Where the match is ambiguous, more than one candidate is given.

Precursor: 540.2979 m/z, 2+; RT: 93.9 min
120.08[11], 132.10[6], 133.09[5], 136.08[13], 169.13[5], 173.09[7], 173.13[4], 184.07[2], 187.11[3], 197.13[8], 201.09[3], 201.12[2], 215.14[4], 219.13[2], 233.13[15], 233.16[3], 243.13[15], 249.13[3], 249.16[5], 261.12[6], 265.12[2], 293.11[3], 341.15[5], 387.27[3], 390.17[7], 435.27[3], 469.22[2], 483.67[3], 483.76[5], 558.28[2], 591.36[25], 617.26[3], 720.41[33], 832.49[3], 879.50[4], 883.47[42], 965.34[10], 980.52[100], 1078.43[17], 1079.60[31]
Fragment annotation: 132.10 -> y1 +I, 435.27 -> y3 +FR, 591.36 -> y5 +GV, 720.41 -> y6 +E, 883.47 -> y7 +Y, 980.52 -> y8 +P, 197.13 -> b2 +VP, 169.13 -> a2, 1079.60 -> precursor, 233.13 -> internal PY-CO, 261.12 -> internal PY, 265.12 -> internal YE-CO, 293.11 -> internal YE, 390.17 -> internal PYE, 120.08 -> immonium F, 136.08 -> immonium Y
Proposed peptides: {"VPYEGVFRI": "high, 99%"}
Modified residues: none
Molecular formula: C52H78N12O13
Theoretical neutral mass: 1078.5811 Da
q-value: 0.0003
From protein: Interleukin-34 (IL34, Q6ZMJ4)
Position in protein: 66-74
Taxon: Homo sapiens

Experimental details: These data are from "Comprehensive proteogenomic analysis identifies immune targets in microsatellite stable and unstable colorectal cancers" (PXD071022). Sampled organism(s): Homo sapiens. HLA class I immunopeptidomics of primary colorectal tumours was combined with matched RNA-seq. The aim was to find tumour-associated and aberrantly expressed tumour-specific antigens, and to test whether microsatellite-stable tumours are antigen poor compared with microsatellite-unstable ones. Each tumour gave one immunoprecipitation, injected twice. Recorded for this sample: material: primary tumor tissue (large intestine); clinical group: mucinous adenocarcinoma; extract: HLA class I peptides (W6/32 immunoprecipitation). Digestion: none; peptides measured without protease treatment. The instrument in this experiment was Orbitrap Ascend.